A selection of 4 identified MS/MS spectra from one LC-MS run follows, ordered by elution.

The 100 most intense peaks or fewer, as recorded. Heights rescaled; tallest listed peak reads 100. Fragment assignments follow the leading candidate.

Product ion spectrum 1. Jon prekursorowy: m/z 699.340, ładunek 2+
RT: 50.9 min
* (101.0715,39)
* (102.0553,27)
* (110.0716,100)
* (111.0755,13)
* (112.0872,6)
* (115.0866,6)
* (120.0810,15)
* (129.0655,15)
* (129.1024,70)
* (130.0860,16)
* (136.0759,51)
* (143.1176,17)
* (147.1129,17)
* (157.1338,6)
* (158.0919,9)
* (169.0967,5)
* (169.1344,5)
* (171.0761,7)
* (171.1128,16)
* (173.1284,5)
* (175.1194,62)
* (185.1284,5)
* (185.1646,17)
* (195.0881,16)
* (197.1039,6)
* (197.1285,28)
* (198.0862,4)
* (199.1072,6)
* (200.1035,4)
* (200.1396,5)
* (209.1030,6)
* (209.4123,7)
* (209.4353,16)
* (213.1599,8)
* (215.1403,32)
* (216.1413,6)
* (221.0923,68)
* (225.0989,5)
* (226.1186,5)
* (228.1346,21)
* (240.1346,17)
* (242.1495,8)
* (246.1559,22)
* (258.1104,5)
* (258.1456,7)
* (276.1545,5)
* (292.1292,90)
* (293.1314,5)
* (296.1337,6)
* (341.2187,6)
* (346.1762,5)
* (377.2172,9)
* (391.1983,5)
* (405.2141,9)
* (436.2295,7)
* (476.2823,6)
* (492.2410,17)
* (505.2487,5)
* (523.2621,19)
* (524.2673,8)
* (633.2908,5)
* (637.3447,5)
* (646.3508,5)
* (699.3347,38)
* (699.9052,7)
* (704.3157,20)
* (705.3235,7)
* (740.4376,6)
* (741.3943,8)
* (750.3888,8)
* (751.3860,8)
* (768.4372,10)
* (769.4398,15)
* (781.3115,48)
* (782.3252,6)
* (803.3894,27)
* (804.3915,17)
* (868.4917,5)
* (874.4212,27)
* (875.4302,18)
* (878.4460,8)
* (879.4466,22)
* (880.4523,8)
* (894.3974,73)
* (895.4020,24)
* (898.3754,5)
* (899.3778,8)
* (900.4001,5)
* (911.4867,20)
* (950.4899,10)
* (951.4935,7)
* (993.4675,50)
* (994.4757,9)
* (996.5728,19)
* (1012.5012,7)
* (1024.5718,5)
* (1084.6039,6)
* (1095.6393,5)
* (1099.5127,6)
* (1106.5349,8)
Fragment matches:
  175.1194 y1
  391.1983 y3
  492.2410 y4
  781.3115 y6
  894.3974 y7
  993.4675 y8
  221.0923 b2
  292.1292 b3
  405.2141 b4
  158.0919 y1-17
  377.2172 a4
  242.1495 internal-GAL
  341.2187 internal-GALV
  102.0553 E immonium
  112.0872 R-17 immonium
  136.0759 Y immonium
  293.1314 b3 M+1
  895.4020 y7 M+1
  994.4757 y8 M+1
Ranked matches:
1) YGALVIC(cam)ETSER (near certain)
Formula: C59H96N16O21S | Backbone bonds with an ion: 8 of 11 | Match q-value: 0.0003 | Stretches of unproven order: Y1-G2, C7-E8, S10-E11
Another precursor seems to contribute: ELEEKDGDVQAGANLSFNR, charge 3, m/z 698.01; its peaks: y3 436.2295, y4 523.2621, y6 750.3888, y8 878.4460

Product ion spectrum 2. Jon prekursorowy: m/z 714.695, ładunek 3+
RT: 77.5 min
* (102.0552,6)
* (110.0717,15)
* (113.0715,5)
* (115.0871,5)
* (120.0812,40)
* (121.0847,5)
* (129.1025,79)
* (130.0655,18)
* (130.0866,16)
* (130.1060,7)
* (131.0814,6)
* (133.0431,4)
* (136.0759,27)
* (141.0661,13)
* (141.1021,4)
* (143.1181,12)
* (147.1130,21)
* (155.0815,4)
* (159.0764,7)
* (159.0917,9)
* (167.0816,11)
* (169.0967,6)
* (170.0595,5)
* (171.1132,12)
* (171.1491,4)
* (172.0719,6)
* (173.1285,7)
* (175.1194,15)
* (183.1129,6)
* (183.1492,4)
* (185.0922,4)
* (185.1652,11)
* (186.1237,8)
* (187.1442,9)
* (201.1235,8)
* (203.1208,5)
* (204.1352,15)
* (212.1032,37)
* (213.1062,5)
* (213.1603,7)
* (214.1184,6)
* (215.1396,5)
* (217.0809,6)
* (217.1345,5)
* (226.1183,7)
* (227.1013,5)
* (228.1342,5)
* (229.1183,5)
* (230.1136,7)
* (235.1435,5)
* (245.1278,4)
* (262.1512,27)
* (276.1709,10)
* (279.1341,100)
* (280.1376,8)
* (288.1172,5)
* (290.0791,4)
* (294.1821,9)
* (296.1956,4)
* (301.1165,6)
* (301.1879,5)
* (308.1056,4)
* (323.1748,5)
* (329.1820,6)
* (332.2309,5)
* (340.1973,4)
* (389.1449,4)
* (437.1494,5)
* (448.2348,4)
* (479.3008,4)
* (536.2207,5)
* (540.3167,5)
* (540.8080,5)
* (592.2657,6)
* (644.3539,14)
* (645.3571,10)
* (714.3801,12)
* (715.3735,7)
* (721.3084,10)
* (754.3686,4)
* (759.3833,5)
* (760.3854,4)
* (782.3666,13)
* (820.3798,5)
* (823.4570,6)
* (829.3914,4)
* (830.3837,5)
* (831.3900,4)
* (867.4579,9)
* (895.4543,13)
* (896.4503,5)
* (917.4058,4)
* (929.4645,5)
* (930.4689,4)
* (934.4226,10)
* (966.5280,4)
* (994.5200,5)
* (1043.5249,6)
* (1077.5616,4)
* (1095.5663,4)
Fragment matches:
  175.1194 y1
  262.1512 y2
  592.2657 y5
  721.3084 y6
  820.3798 y7
  934.4226 y8
  782.3666 b6
  895.4543 b7
  994.5200 b8
  1095.5663 b9
  245.1278 y2-17
  917.4058 y8-17
  1077.5616 b9-18
  754.3686 a6
  867.4579 a7
  966.5280 a8
  102.0552 E immonium
  136.0759 Y immonium
  896.4503 b7 M+1
Ranked matches:
1) MYRPAYLVTLNVENTDSR (near certain)
Formula: C93H148N26O30S | Backbone bonds with an ion: 10 of 17 | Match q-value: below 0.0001 | Stretches of unproven order: M1-Y6, N14-D16
Another precursor seems to contribute: GTAVVNGEFKDLSLDDFKGK, charge 3, m/z 714.04; its peaks: y1 147.1130, b2 159.0764, y2 204.1352, b3 230.1136, b4 329.1820, y3 332.2309, y4 479.3008

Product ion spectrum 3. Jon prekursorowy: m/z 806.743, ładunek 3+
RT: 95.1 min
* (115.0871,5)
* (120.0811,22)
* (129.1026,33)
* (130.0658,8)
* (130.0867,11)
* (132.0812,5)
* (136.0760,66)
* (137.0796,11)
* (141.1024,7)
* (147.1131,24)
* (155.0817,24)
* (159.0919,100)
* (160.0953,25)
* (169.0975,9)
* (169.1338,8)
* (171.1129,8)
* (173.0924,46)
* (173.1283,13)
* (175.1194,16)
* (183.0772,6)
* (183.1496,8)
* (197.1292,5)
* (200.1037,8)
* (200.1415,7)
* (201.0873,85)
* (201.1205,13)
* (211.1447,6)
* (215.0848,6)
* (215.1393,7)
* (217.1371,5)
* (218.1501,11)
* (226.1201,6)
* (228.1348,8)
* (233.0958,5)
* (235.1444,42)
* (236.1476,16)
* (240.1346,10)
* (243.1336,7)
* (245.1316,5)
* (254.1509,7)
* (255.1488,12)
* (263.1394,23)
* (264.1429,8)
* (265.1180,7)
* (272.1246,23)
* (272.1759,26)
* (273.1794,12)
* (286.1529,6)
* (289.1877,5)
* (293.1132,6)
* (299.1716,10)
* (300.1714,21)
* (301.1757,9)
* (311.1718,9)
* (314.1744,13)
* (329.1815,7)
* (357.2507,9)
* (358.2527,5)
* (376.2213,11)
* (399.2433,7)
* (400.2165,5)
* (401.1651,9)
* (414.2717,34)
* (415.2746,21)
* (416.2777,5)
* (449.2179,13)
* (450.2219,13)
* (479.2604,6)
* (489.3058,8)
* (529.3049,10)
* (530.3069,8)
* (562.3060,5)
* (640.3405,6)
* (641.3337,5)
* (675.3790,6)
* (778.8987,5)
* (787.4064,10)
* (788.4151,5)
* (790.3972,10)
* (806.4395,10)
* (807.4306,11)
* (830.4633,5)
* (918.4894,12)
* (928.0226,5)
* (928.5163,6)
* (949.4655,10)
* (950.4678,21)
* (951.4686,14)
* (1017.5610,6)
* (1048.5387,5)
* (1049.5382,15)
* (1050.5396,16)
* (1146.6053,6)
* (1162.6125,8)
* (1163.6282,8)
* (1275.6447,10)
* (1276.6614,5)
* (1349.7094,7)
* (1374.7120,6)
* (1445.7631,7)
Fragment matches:
  147.1131 y1
  218.1501 y2
  289.1877 y3
  376.2213 y4
  489.3058 y5
  790.3972 y8
  918.4894 y9
  1017.5610 y10
  1146.6053 y11
  1275.6447 y12
  1374.7120 y13
  1445.7631 y14
  787.4064 y15^2+
  201.0873 b2
  272.1246 b3
  401.1651 b4
  129.1026 y1-18
  130.0867 y1-17
  200.1415 y2-18
  201.1205 y2-17
  329.1815 y7-18^2+
  778.8987 y15-17^2+
  183.0772 b2-18
  173.0924 a2
  299.1716 internal-VQA
  314.1744 internal-AEL
  400.2165 internal-TVQA
Ranked matches:
1) AEAELMTVQAVEEVKDADISAAK (near certain)
Formula: C102H172N26O39S | Backbone bonds with an ion: 16 of 22 | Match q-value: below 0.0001 | Stretches of unproven order: A1-E2, L5-V8, D16-D18

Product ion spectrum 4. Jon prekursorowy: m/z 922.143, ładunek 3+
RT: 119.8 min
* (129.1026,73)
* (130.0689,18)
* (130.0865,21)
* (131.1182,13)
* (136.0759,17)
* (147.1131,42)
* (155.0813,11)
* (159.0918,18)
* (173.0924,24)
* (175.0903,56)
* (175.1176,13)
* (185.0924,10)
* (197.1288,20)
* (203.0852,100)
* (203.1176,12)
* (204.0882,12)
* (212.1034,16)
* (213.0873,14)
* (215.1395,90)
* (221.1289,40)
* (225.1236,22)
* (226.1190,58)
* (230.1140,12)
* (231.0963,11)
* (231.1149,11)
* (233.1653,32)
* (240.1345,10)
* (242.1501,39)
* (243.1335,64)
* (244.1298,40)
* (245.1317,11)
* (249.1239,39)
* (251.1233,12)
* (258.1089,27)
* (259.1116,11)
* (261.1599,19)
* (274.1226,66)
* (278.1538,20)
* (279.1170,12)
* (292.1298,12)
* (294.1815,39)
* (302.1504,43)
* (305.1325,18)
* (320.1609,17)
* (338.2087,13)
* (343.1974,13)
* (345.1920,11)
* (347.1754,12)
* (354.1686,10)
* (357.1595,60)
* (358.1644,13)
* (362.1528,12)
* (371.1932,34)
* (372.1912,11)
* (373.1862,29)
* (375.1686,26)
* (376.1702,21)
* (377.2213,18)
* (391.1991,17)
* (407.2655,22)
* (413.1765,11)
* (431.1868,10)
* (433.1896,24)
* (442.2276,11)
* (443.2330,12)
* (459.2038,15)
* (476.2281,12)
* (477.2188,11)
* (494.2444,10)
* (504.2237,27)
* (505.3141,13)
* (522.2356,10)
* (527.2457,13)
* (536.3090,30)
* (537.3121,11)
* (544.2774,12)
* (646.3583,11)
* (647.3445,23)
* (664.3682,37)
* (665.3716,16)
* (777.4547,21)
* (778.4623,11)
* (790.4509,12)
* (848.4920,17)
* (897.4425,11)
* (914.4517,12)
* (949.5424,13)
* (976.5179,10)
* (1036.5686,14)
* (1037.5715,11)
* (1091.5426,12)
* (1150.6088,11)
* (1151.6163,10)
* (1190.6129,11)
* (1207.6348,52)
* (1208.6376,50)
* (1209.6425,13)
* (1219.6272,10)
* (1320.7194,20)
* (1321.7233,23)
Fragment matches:
  147.1131 y1
  278.1538 y2
  377.2213 y3
  505.3141 y4
  790.4509 y7
  976.5179 y9
  1091.5426 y10
  1219.6272 y11
  897.4425 y16^2+
  243.1335 b2
  129.1026 y1-18
  130.0865 y1-17
  225.1236 b2-18
  338.2087 b3-18
  215.1395 a2
Ranked matches:
1) ELLQTELSGFLDAQKDADAVDKVMK (near certain)
Formula: C120H198N30O42S | Backbone bonds with an ion: 10 of 24 | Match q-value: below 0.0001 | Stretches of unproven order: E1-L2, L3-G9, F10-Q14, A17-D18, A19-D21

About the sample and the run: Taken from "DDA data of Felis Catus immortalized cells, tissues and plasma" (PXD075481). The sample analysed here came from Felis catus. The protein sample was treated with trypsin for digestion. Fragmentation by HCD; spectra measured on Q Exactive HF.